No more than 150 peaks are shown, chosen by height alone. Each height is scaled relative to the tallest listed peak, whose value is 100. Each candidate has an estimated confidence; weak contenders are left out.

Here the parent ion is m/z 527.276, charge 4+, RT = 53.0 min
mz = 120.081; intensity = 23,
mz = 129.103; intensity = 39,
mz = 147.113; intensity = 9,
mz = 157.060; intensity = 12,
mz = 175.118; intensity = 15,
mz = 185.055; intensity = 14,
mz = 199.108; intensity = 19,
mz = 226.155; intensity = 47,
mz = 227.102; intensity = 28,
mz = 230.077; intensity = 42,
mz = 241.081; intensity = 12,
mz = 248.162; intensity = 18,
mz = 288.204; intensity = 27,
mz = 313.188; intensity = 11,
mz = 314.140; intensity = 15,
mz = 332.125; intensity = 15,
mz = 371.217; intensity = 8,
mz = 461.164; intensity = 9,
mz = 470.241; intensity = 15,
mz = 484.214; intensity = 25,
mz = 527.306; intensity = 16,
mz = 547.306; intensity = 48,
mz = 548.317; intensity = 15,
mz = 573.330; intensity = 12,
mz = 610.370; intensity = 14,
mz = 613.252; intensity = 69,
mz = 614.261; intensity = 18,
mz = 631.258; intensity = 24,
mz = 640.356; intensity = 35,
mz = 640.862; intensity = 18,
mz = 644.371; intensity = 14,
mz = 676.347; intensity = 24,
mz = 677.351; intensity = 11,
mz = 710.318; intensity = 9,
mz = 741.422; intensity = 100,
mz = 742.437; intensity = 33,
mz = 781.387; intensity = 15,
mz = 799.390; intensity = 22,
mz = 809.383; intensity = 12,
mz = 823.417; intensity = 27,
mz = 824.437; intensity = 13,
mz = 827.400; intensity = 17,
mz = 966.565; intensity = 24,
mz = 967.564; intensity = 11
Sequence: EESREPVPESPKPAGVEIR, probability 90%
PTMs: none
Chemical formula: C90H148N26O32
Intensity explained: 57%
Cleavages seen: 8 of 18
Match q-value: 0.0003
Measured neutral mass: 2105.075 Da
Order not fixed by the main ion series: E1-E5, P6-V7, P8-S10, P11-K12, G15-E17
Fragment assignments:
| m/z | ion |
|---|---|
| 175.118 | y1 |
| 288.204 | y2 |
| 573.330 | y5 |
| 644.371 | y6 |
| 741.422 | y7 |
| 371.217 | y7(2+) |
| 966.565 | y9 |
| 640.356 | y12(2+) |
| 631.258 | b5 |
| 827.400 | b7 |
| 241.081 | b2-H2O |
| 484.214 | b4-H2O |
| 613.252 | b5-H2O |
| 710.318 | b6-H2O |
| 809.383 | b7-H2O |
| 799.390 | a7 |
| 199.108 | EP-CO internal |
| 226.155 | PK internal |
| 227.102 | EP internal |
| 313.188 | SPK internal |
| 614.261 | b5-H2O+i |
| 640.862 | y12(2+)+i |
| 967.564 | y9+i |

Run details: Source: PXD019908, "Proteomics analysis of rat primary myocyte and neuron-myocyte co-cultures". Sampled organism(s): Rattus norvegicus. Sample conditions: material: neonatal cardiomyocyte and sympathetic neuron co-culture cells; treatment: co-culture with sympathetic stellate neurons. Digestion protease: trypsin. The mass spectrometer was Q Exactive.